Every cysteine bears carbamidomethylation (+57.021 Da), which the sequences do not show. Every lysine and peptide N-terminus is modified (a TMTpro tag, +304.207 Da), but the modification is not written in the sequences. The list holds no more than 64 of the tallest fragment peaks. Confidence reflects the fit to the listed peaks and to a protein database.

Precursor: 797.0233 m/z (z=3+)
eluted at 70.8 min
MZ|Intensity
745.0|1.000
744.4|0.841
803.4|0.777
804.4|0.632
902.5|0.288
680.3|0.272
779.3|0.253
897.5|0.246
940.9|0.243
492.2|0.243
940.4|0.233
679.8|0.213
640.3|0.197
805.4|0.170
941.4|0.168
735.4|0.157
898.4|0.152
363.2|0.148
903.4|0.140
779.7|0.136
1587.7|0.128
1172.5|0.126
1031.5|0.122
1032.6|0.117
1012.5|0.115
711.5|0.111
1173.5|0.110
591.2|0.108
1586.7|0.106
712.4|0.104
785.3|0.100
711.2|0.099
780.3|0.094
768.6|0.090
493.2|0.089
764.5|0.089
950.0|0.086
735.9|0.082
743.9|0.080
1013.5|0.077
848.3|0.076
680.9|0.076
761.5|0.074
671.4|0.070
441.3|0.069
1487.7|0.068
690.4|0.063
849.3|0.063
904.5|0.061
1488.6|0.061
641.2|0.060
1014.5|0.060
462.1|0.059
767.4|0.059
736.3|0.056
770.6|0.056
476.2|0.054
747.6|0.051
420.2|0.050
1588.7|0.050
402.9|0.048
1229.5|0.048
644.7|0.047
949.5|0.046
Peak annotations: [(744.4, "b11++"), (803.4, "y7"), (902.5, "y8"), (897.5, "b6"), (492.2, "y4"), (940.4, "b15-H2O++"), (679.8, "b10++"), (640.3, "b3"), (735.4, "b11-H2O++"), (898.4, "b6 13C"), (363.2, "y3"), (903.4, "y8 13C"), (1587.7, "b12 13C"), (1172.5, "b8"), (1031.5, "y9"), (1012.5, "b7"), (711.5, "b4"), (1173.5, "b8 13C"), (1586.7, "b12"), (768.6, "b5"), (493.2, "y4 13C"), (1013.5, "b7 13C"), (1487.7, "b11"), (1488.6, "b11 13C"), (641.2, "b3 13C"), (420.2, "b1"), (1229.5, "b9"), (949.5, "b15++")]
First choice: DGYAGEDCGEEVPTIEGMR
Estimated probability: 99%
Also possible: none in contention
Molecular formula: C92[13C]7H154N24[15N]2O38S2 | Monoisotopic mass: 2388.0534 Da | Error: -2.2 ppm | Share of listed intensity explained: 51% | Bonds covered: 13 of 18 | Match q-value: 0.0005 | Source protein: Tenascin-X (TNXB, P22105) | Position in protein: 738-756 | Measured neutral mass: 2388.048 Da | Residues the ladder does not order: G2-Y3, P13-I15, G17-R19

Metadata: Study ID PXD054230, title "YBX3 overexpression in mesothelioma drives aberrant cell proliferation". Sample: Homo sapiens. Experimental condition: material: cultured cells; extract: OOPS interface (RNA-bound proteins); mixed conditions: mesothelioma patient-derived cell lines 7T, 8T, 13T and healthy primary control cells. Enzyme: trypsin. Peptides were fragmented with CID and the spectra were recorded on Orbitrap Fusion Lumos. Fragment masses are of low resolution, good to about 0.5 m/z.